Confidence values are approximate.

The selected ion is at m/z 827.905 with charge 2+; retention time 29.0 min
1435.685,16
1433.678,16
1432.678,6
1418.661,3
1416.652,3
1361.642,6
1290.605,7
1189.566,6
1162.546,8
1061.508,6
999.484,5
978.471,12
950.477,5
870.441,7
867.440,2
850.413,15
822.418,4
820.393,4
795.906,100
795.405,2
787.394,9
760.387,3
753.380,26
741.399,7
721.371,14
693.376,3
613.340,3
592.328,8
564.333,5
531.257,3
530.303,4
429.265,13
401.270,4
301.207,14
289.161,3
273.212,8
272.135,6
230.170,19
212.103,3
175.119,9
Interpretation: [TMT6plex]-AQYEEQM[Oxidation]QINR [99%]
Mods: a TMT 6/10/11-plex tag on the N-terminus and oxidation on M7
Calculated mass: 1653.7984 Da
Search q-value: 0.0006
Protein: Lamin Dm0 (Lam, P08928)
Protein positions: 273-283
Taxon: Drosophila melanogaster
Precursor neutral mass: 1653.795 Da
Residues whose order the peaks leave open: Q8-I9
Annotated peaks: 175.119 -> y(1), 230.170 -> cleaved tag, 272.135 -> y(2)-NH3, 273.212 -> a(1), 289.161 -> y(2), 301.207 -> b(1), 401.270 -> a(2), 429.265 -> b(2), 530.303 -> y(4), 564.333 -> a(3), 592.328 -> b(3), 613.340 -> y(5)-CH4SO, 693.376 -> a(4), 721.371 -> b(4), 741.399 -> y(6)-CH4SO, 795.906 -> prec-CH4SO^2, 822.418 -> a(5), 850.413 -> b(5), 870.441 -> y(7)-CH4SO, 950.477 -> a(6), 978.471 -> b(6), 999.484 -> y(8)-CH4SO, 1061.508 -> b(7)-CH4SO, 1162.546 -> y(9)-CH4SO, 1189.566 -> b(8)-CH4SO, 1290.605 -> y(10)-CH4SO

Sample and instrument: The sample originates from Drosophila melanogaster. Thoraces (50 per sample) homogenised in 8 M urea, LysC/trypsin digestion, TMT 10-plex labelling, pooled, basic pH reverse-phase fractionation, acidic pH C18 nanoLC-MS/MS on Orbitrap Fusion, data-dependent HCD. Sample conditions: run type: fraction series; strain: w1118; material: thorax (skeletal muscle), male; mixed conditions: age 1 week and 8 weeks; fraction: 3. The protease used was trypsin. Run on Orbitrap Fusion, fragmented with HCD.